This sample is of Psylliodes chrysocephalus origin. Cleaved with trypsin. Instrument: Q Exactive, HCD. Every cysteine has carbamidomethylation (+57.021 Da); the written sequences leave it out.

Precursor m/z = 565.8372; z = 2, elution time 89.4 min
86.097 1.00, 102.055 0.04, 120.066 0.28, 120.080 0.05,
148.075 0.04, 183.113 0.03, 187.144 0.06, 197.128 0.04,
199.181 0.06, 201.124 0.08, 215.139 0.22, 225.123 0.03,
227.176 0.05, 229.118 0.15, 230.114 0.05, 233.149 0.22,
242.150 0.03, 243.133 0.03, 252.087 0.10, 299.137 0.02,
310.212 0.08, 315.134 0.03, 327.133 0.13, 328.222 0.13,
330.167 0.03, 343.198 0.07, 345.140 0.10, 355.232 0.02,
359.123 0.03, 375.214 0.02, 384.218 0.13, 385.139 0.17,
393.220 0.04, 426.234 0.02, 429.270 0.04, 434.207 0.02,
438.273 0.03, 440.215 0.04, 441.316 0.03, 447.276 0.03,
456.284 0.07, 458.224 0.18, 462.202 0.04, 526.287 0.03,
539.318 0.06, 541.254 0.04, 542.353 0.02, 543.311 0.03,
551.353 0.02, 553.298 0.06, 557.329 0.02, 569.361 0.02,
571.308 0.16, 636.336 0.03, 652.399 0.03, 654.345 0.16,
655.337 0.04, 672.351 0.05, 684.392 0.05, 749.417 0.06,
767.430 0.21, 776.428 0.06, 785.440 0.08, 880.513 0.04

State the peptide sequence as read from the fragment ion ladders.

The precursor's neutral mass is 1129.660 Da, given m/z 565.8372 and charge 2+.

Beginning at water plus a proton (19.018), read the y ions from the C-terminus:
y1 120.066: +101.048 = T
y2 233.149: +113.083 = L/I
y4 447.276: +214.127 = a gap consistent with L/I + T
Step from the last y ion to MH+: 683.39 = an open gap

b ladder, read from the N-terminal end, beginning with a proton (1.007):
b2 229.118: +228.111 = a gap consistent with D + L/I, or E + V, or M + P
b3 330.167: +101.049 = T
b? 458.224: +128.057 = a gap consistent with Q, or A + G
b? 571.308: +113.084 = L/I
b? 684.392: +113.084 = L/I
b? 785.440: +101.048 = T
How far from the last b ion to MH+ minus water? 327.22 = an open gap

Across the two ladders, b 785.440 to the complement of y 233.149: 113.09 = L/I

Reading, N- to C-terminus: <228.111>T<128.057>LLTLLT (unresolved stretches are given as masses). Any L could be I.

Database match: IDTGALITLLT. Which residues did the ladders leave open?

228.111 Da is ID, whose residues add up to 228.111.
128.057 Da is GA, whose residues add up to 128.059.
The peptide's calculated mass is 1129.659 Da.

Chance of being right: 0.99
Assignments: immonium L/I = 86.097 | y(1)-H2O+ = 102.055 | y(1)+ = 120.066 | LI-CO internal = 199.181 | a(2)+ = 201.124 | y(2)-H2O+ = 215.139 | LI internal = 227.176 | b(2)+ = 229.118 | TGA internal = 230.114 | y(2)+ = 233.149 | GAL internal = 242.150 | y(3)-H2O+ = 328.222 | b(3)+ = 330.167 | TGAL internal = 343.198 | DTGA internal = 345.140 | GALI internal = 355.232 | y(4)-H2O+ = 429.270 | b(5)-H2O+ = 440.215 | y(4)+ = 447.276 | b(5)+ = 458.224 | y(5)-H2O+ = 542.353 | a(6)+ = 543.311 | b(6)-H2O+ = 553.298 | precursor-NH3++ = 557.329 | b(6)+ = 571.308 | b(7)+ = 684.392 | b(8)-H2O+ = 767.430 | b(8)+ = 785.440 | b(9)-H2O+ = 880.513